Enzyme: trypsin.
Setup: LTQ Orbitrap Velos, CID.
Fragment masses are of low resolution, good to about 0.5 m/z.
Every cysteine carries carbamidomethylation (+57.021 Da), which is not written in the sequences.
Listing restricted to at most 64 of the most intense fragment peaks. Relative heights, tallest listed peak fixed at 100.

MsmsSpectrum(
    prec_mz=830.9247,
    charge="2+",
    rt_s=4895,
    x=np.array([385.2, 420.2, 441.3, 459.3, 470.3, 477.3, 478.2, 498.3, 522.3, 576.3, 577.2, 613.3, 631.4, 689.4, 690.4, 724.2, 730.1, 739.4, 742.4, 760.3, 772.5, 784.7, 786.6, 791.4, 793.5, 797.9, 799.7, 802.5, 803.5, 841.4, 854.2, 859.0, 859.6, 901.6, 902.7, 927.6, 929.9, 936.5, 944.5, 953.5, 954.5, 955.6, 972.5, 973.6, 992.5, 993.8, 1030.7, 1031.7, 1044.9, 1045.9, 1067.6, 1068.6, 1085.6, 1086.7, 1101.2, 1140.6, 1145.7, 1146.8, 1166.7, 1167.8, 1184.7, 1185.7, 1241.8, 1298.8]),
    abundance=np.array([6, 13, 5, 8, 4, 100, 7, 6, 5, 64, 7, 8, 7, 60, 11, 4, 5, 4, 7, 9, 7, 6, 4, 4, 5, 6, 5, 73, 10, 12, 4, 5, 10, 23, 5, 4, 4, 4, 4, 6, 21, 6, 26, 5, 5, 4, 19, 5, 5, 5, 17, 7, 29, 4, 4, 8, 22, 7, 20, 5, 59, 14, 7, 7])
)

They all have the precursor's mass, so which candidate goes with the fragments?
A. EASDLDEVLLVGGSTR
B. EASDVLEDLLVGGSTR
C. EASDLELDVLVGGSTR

Answer: A, EASDLDEVLLVGGSTR.

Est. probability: 0.99
What each peak is:
ion	m/z
y4	420.2
y5	477.3
y6	576.3
y7	689.4
y8	802.5
y9	901.6
y10	1030.7
y11	1145.7
b6	631.4
b7	760.3
b8	859.6
b9	972.5
b10	1085.6
b11	1184.7
b13	1298.8
y5-H2O	459.3
b4-H2O	385.2
b5-H2O	498.3
b6-H2O	613.3
b7-H2O	742.4
b8-H2O	841.4
b9-H2O	954.5
b10-H2O	1067.6
b11-H2O	1166.7
a9	944.5
y5 iso1	478.2
y6 iso1	577.2
y7 iso1	690.4
y8 iso1	803.5
y9 iso1	902.7
b9-H2O iso1	955.6
b9 iso1	973.6
y10 iso1	1031.7
b10-H2O iso1	1068.6
b10 iso1	1086.7
y11 iso1	1146.8
b11-H2O iso1	1167.8
b11 iso1	1185.7